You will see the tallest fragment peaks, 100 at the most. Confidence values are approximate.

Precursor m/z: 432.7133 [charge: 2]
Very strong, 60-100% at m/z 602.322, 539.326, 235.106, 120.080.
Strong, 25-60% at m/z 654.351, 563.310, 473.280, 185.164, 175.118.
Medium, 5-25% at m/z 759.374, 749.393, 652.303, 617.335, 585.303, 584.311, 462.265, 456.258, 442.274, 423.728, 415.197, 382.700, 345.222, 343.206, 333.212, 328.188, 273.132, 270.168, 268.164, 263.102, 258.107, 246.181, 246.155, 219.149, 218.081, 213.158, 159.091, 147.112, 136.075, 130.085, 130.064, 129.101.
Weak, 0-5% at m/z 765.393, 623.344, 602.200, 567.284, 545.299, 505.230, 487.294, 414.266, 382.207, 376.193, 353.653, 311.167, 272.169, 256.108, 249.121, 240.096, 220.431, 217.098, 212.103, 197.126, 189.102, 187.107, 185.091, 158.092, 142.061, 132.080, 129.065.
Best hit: DFTGTAPR
How sure: 75%
Precursor neutral mass: 863.412 Da
Interpreted peaks: a2 235.106 | y6 602.322 | imm. F 120.080 | y1 175.118 | b2 263.102 | y7 749.393 | y6-18 584.311 | y6-17 585.303 | y3 343.206 | y1-17 158.092 | y2 272.169

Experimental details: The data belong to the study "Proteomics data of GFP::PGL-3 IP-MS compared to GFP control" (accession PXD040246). The sample derives from Caenorhabditis elegans. Conditions of this sample: material: embryos; treatment: heat stress (26 °C); extract: GFP-Trap immunoprecipitation. Protein digestion was performed with trypsin. MS2 spectra: HCD, acquired on Orbitrap Exploris 480.